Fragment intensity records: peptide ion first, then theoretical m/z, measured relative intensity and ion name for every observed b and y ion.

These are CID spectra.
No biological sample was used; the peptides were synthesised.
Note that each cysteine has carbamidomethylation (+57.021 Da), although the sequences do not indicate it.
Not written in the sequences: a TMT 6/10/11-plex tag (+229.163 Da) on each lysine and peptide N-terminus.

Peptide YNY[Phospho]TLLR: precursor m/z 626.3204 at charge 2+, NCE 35
175.119:2% y1,288.203:21% y2,393.234:19% b1,401.287:8% y3,502.335:8% y4,
507.276:14% b2,745.364:9% y5,750.306:13% b3,851.354:31% b4,859.407:36% y6,
964.438:92% b5,1077.522:100% b6

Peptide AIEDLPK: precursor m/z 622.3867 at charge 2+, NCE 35
301.207:15% b1,376.276:22% y1,414.291:13% b2,415.745:2% y5++,472.287:1% y6++,
473.328:45% y2,543.334:17% b3,586.413:73% y3,658.361:100% b4,701.440:12% y4,
771.445:24% b5,830.482:14% y5,868.498:1% b6,943.566:12% y6

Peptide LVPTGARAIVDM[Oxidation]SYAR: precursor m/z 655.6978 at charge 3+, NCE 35
343.254:1% b1,442.323:2% b2,462.795:1% b7++,634.824:100% y11++,640.423:1% b4,
643.287:3% y5,661.903:9% b11++,663.335:1% y12++,762.385:2% y14++,811.920:1% y15++,
895.987:1% b15++

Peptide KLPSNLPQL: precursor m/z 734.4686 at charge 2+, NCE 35
260.160:1% y2,357.213:37% y3,442.802:3% b4++,470.297:4% y4,499.824:51% b5++,
556.366:100% b6++,587.428:16% b1,604.892:11% b7++,668.921:56% b8++,700.512:24% b2,
768.425:11% y7,881.509:5% y8,884.597:3% b4,998.640:20% b5,1111.724:98% b6